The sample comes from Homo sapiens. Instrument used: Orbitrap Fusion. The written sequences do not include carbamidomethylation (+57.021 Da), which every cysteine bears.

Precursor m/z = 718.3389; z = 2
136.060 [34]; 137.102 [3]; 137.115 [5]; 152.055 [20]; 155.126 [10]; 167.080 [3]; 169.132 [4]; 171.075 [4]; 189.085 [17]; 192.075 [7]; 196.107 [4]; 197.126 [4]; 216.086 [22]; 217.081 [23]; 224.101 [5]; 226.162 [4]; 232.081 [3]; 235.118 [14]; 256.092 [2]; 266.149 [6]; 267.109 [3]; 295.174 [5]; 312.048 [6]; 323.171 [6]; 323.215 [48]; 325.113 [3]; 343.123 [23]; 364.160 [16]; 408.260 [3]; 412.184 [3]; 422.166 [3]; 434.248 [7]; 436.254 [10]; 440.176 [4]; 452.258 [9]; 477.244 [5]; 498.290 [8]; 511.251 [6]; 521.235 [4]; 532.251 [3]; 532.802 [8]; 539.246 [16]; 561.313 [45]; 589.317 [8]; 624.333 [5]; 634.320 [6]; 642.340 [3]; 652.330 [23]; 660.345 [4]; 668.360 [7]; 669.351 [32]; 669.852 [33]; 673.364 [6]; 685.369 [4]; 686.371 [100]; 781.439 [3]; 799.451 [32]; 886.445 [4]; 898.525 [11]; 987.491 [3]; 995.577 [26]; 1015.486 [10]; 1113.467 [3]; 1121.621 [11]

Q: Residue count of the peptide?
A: It has 13 residues.

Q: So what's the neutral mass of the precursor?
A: M = (m/z − 1.00728) × 2 = 1434.663 Da.

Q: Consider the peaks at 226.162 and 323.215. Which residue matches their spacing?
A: The spacing of 97.053 matches proline (P), whose residue mass is 97.053.

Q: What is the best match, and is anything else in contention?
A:
1. SEGS[Phospho]PVLPHEPAK[Label:13C(6)15N(2)] - 99%

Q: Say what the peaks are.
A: y1-H2O (137.115); y1 (155.126); int PV-CO (169.132); a2 (189.085); int PV (197.126); b2 (217.081); y2 (226.162); int PH (235.118); b3-H2O (256.092); int HE (267.109); y3 (323.215); b4-H3PO4 (343.123); int PHE (364.160); y4-H2O (434.248); b5-H3PO4 (440.176); y4 (452.258); int LPHE (477.244); y9²⁺ (498.290); int PHEPA (532.251); y10-H3PO4²⁺ (532.802); b6-H3PO4 (539.246); y11-H3PO4²⁺ (561.313); y5 (589.317); b7-H3PO4 (652.330); y6-H2O (668.360); precursor-H3PO4²⁺ (669.351); precursor-H3PO4²⁺ 13C (669.852); int PVLPHE (673.364); y6 (686.371); y7-H2O (781.439); y7 (799.451); b9-H3PO4 (886.445); y8 (898.525); y9 (995.577); b10-H3PO4 (1015.486); b10 (1113.467); y11-H3PO4 (1121.621)

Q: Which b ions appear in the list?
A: b2 and b10.

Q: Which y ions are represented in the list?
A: y1, y2, y3, y4, y5, y6, y7, y8 and y9.

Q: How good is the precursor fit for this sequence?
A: The expected m/z is 718.3391, making the error -0.2 ppm.

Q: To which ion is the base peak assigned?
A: The peak at m/z 686.371 is y6: the last 6 residues (PHEPAK), charge 1+.